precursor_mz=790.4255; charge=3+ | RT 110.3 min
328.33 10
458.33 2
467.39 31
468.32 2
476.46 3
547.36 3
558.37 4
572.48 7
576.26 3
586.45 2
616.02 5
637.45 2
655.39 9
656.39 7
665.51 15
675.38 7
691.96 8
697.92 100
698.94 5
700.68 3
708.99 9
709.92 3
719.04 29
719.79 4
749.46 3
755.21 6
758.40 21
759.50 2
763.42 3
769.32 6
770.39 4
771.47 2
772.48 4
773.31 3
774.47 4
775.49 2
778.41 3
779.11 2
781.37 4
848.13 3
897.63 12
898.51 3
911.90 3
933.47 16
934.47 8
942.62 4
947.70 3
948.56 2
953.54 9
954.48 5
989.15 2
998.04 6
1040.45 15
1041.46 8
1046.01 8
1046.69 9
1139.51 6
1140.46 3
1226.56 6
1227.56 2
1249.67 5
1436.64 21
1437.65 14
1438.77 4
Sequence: YDPSLK(+229.16)PLSVSYDQATSLR 0.99
Modified residues: a TMT 6/10/11-plex tag on K6; Chemical formula: C103[13C]4H170N25[15N]O34; Monoisotopic mass: 2368.2477 Da; Explained intensity: 65%; Cleavages seen: 9 of 18; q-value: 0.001; Protein: Carbonic anhydrase 2 (CA2, P00918); Taxon: Homo sapiens; Precursor neutral mass: 2368.255 Da
Interpreted peaks: y5 at 547.36, y6 at 675.38, y8 at 953.54, y9 at 1040.45, y10 at 1139.51, y11 at 1226.56, y13 at 1436.64, y13++ at 719.04, y14++ at 897.63, y17++ at 1046.01, y17+++ at 697.92, b5 at 576.26, b6 at 933.47, b6++ at 467.39, b9++ at 616.02, b10++ at 665.51, b11++ at 708.99, b13++ at 848.13, b14++ at 911.90, y17-H2O+++ or y17-NH3+++ at 691.96, b6 M+1 at 934.47, y8 M+1 at 954.48, y10 M+1 at 1140.46, y11 M+1 at 1227.56, y13 M+1 at 1437.65

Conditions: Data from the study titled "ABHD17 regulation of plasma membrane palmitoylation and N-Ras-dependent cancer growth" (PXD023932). The sample analysed here came from Homo sapiens. Sample conditions: strain: OCI-AML3; material: cells. Digestion was done with trypsin. Fragmentation = CID. MS2 resolution: low (0.5 m/z tolerance).